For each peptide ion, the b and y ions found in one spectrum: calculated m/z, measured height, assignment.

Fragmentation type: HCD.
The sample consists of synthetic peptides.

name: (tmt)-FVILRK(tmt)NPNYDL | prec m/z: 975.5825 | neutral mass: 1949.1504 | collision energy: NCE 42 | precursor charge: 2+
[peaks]
377.239 ... 100 b(1)
476.307 ... 87 b(2)
589.391 ... 61 b(3)
608.421 ... 9 b(6) 2+
621.288 ... 5 y(5)
665.442 ... 22 b(7) 2+
702.475 ... 34 b(4)
713.969 ... 7 b(8) 2+
770.990 ... 26 b(9) 2+
852.522 ... 3 b(10) 2+
858.576 ... 20 b(5)
910.035 ... 20 b(11) 2+
1092.589 ... 4 y(7)
1248.690 ... 6 y(8)
1361.774 ... 6 y(9)
1474.858 ... 4 y(10)
$$$$

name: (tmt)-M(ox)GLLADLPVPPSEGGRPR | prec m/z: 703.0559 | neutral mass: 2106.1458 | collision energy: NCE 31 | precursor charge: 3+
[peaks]
175.119 ... 12 y(1)
271.662 ... 4 y(5) 2+
272.172 ... 5 y(2)
379.699 ... 1 y(7) 2+
428.225 ... 7 y(8) 2+
476.752 ... 100 y(9) 2+
542.316 ... 2 y(5)
547.311 ... 5 b(3)
574.812 ... 13 y(11) 2+
631.354 ... 68 y(12) 2+
660.395 ... 7 b(4)
671.358 ... 4 y(6)
688.868 ... 3 y(13) 2+
731.432 ... 3 b(5)
758.390 ... 2 y(7)
837.470 ... 2 y(16) 2+
846.459 ... 48 b(6)
855.443 ... 15 y(8)
865.981 ... 6 y(17) 2+
918.498 ... 3 b(16) 2+
952.496 ... 47 y(9)
959.543 ... 30 b(7)
967.024 ... 4 b(17) 2+
1051.564 ... 4 y(10)
1056.596 ... 2 b(8)
1148.617 ... 5 y(11)
1155.665 ... 14 b(9)
$$$$

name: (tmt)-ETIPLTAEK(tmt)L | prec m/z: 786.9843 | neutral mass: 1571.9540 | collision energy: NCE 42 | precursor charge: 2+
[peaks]
359.213 ... 52 b(1)
460.260 ... 100 b(2)
489.360 ... 23 y(2)
573.345 ... 39 b(3)
618.402 ... 10 y(3)
670.397 ... 4 b(4)
689.440 ... 11 y(4)
721.437 ... 1 b(9) 2+
783.481 ... 5 b(5)
790.487 ... 13 y(5)
884.529 ... 3 b(6)
903.571 ... 3 y(6)
955.566 ... 2 b(7)
1000.624 ... 30 y(7)
1084.609 ... 2 b(8)
1113.708 ... 2 y(8)
1214.756 ... 2 y(9)
$$$$

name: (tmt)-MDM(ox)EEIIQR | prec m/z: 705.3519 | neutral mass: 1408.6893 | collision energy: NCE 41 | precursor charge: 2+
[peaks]
175.119 ... 100 y(1)
303.178 ... 18 y(2)
361.211 ... 28 b(1)
416.262 ... 13 y(3)
476.238 ... 73 b(2)
529.346 ... 36 y(4)
623.273 ... 5 b(3)
658.388 ... 27 y(5)
752.316 ... 10 b(4)
787.431 ... 19 y(6)
881.358 ... 17 b(5)
994.442 ... 4 b(6)
$$$$

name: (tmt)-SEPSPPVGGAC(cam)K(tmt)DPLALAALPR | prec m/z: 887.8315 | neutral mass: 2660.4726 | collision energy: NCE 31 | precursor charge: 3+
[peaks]
446.245 ... 45 b(2)
630.330 ... 18 b(4)
869.995 ... 9 y(15) 2+
870.953 ... 100 b(13) 2+
921.588 ... 73 y(9)
1016.582 ... 27 y(18) 2+
1108.625 ... 45 y(20) 2+
1139.119 ... 9 b(19) 2+
$$$$

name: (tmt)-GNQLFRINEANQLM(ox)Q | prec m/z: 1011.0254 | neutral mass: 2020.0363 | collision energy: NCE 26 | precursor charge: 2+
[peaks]
147.076 ... 5 y(1)
294.112 ... 33 y(2)
401.235 ... 6 b(2)
407.196 ... 10 y(3)
529.293 ... 6 b(3)
535.254 ... 3 y(4)
642.377 ... 6 b(4)
651.362 ... 9 b(9) 2+
720.334 ... 6 y(6)
743.902 ... 5 b(11) 2+
789.446 ... 8 b(5)
807.931 ... 33 b(12) 2+
864.473 ... 73 b(13) 2+
937.991 ... 100 b(14) 2+
945.547 ... 7 b(6)
963.420 ... 6 y(8)
1058.631 ... 8 b(7)
1172.674 ... 6 b(8)
1301.716 ... 8 b(9)
1372.753 ... 8 b(10)
1486.796 ... 4 b(11)
1614.855 ... 6 b(12)
1727.939 ... 6 b(13)
$$$$

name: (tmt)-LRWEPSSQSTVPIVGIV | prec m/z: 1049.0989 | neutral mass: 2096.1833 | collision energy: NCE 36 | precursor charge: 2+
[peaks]
231.170 ... 10 y(2)
288.192 ... 2 y(3)
343.254 ... 2 b(1)
387.260 ... 6 y(4)
499.355 ... 3 b(2)
597.397 ... 15 y(6)
607.330 ... 16 b(8) 2+
650.846 ... 34 b(9) 2+
685.435 ... 2 b(3)
701.370 ... 100 b(10) 2+
750.904 ... 98 b(11) 2+
799.430 ... 25 b(12) 2+
814.477 ... 21 b(4)
855.972 ... 23 b(13) 2+
905.507 ... 9 b(14) 2+
934.017 ... 13 b(15) 2+
990.559 ... 1 b(16) 2+
998.562 ... 2 b(6)
1085.594 ... 3 b(7)
1213.653 ... 4 b(8)
1300.685 ... 3 b(9)
1401.732 ... 15 b(10)
1500.801 ... 26 b(11)
1710.938 ... 2 b(13)
$$$$

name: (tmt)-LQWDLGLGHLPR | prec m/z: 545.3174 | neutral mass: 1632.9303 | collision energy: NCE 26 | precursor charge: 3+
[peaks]
175.119 ... 3 y(1)
261.661 ... 26 y(4) 2+
272.172 ... 30 y(2)
290.172 ... 34 y(5) 2+
343.254 ... 5 b(1)
346.714 ... 25 y(6) 2+
375.224 ... 32 y(7) 2+
385.256 ... 21 y(3)
431.767 ... 66 y(8) 2+
471.313 ... 30 b(2)
489.280 ... 3 y(9) 2+
522.315 ... 26 y(4)
579.336 ... 82 y(5)
625.348 ... 32 b(9) 2+
657.392 ... 4 b(3)
681.890 ... 27 b(10) 2+
692.420 ... 15 y(6)
749.442 ... 61 y(7)
772.419 ... 100 b(4)
862.526 ... 11 y(8)
885.503 ... 18 b(5)
942.525 ... 60 b(6)
977.553 ... 3 y(9)
1055.609 ... 12 b(7)
1112.630 ... 13 b(8)
$$$$

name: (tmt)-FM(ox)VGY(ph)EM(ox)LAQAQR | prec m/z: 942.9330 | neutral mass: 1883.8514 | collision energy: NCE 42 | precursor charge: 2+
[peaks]
175.119 ... 81 y(1)
303.178 ... 18 y(2)
374.215 ... 25 y(3)
377.239 ... 100 b(1)
502.273 ... 23 y(4)
524.274 ... 22 b(2)
573.310 ... 30 y(5)
623.342 ... 8 b(3)
680.364 ... 8 b(4)
686.394 ... 24 y(6)
923.394 ... 7 b(5)
1052.436 ... 6 b(6)
$$$$

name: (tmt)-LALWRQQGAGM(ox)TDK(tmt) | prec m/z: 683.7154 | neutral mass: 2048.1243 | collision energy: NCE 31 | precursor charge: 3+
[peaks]
343.254 ... 38 b(1)
376.276 ... 100 y(1)
414.291 ... 12 b(2)
435.282 ... 25 b(5) 2+
491.303 ... 50 y(2)
527.375 ... 25 b(3)
592.350 ... 38 y(3)
713.455 ... 12 b(4)
796.407 ... 12 y(5)
818.427 ... 12 y(12) 2+
837.435 ... 50 b(13) 2+
853.946 ... 38 y(13) 2+
924.466 ... 12 y(7)
$$$$

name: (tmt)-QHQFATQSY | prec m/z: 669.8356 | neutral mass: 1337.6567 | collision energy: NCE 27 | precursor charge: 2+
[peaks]
182.081 ... 22 y(1)
269.113 ... 21 y(2)
358.229 ... 13 b(1)
385.711 ... 61 b(4) 2+
397.172 ... 17 y(3)
421.230 ... 89 b(5) 2+
471.753 ... 57 b(6) 2+
495.288 ... 43 b(2)
498.219 ... 10 y(4)
535.783 ... 80 b(7) 2+
569.257 ... 5 y(5)
579.299 ... 63 b(8) 2+
623.346 ... 62 b(3)
716.325 ... 4 y(6)
770.415 ... 68 b(4)
841.452 ... 100 b(5)
844.384 ... 3 y(7)
942.500 ... 53 b(6)
981.442 ... 2 y(8)
1070.558 ... 15 b(7)
$$$$

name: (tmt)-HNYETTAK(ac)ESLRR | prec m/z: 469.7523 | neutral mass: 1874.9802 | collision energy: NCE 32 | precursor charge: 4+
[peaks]
175.119 ... 9 y(1)
184.118 ... 7 b(1) 2+
241.140 ... 35 b(2) 2+
266.172 ... 5 y(4) 2+
322.671 ... 21 b(3) 2+
330.693 ... 2 y(5) 2+
334.861 ... 2 y(8) 3+
367.229 ... 34 b(1)
368.544 ... 1 y(9) 3+
387.193 ... 18 b(4) 2+
415.746 ... 7 y(6) 2+
437.716 ... 3 b(5) 2+
451.264 ... 24 y(7) 2+
481.272 ... 38 b(2)
501.788 ... 42 y(8) 2+
552.312 ... 100 y(9) 2+
616.833 ... 47 y(10) 2+
644.335 ... 7 b(3)
698.365 ... 11 y(11) 2+
755.386 ... 2 y(12) 2+
773.378 ... 3 b(4)
$$$$